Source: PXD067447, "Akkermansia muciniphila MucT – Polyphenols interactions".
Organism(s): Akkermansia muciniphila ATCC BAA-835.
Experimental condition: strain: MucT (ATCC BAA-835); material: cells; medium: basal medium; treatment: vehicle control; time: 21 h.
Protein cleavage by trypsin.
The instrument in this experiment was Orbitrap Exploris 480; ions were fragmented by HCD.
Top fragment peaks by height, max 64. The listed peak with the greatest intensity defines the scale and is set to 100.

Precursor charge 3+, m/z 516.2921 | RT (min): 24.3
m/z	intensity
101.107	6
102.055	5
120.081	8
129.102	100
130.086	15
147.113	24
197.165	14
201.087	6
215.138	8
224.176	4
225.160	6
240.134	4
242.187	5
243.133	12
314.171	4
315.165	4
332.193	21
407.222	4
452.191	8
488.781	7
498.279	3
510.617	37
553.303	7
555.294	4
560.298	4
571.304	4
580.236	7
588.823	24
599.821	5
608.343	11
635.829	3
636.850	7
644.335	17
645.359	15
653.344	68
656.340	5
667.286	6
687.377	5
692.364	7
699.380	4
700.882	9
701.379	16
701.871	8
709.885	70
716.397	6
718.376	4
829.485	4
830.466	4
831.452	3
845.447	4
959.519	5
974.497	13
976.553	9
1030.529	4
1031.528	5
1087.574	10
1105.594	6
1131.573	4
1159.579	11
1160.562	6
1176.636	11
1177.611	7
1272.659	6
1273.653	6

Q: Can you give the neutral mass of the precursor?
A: Applying (m/z − 1.00728) × 3 yields 1545.854 Da.

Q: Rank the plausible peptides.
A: {"KLEAEFIRLDGQK": 0.99}

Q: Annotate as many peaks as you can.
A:
| m/z | ion |
|---|---|
| 101.11 | a1 |
| 102.06 | E immonium |
| 120.08 | F immonium |
| 129.10 | y1-H2O |
| 130.09 | y1-NH3 |
| 147.11 | y1 |
| 201.09 | internal EA |
| 215.14 | internal LE-CO |
| 224.18 | b2-H2O |
| 225.16 | b2-NH3 |
| 242.19 | b2 |
| 243.13 | internal LE |
| 314.17 | internal LEA |
| 315.17 | y3-NH3 |
| 332.19 | y3 |
| 407.22 | b7-H2O(2+) |
| 488.78 | y8(2+) |
| 510.62 | precursor-NH3(3+) |
| 553.30 | y9(2+) |
| 560.30 | y5 |
| 571.30 | b5 |
| 588.82 | y10(2+) |
| 599.82 | b10-NH3(2+) |
| 608.34 | b10(2+) |
| 636.85 | b11(2+) |
| 644.34 | y11-H2O(2+) |
| 653.34 | y11(2+) |
| 692.36 | b12-NH3(2+) |
| 699.38 | y6-NH3 |
| 700.88 | b12(2+) |
| 701.38 | y12-NH3(2+) |
| 709.89 | y12(2+) |
| 716.40 | y6 |
| 718.38 | b6 |
| 829.49 | y7 |
| 831.45 | b7 |
| 959.52 | y8-NH3 |
| 976.55 | y8 |
| 1087.57 | y9-H2O |
| 1105.59 | y9 |
| 1176.64 | y10 |

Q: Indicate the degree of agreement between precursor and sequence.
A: Computed m/z 516.2911, giving +1.9 ppm error.

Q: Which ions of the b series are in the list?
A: b2, b5, b6, b7, b10, b11 and b12.

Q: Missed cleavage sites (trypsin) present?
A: The peptide has 2, after K1 and R8.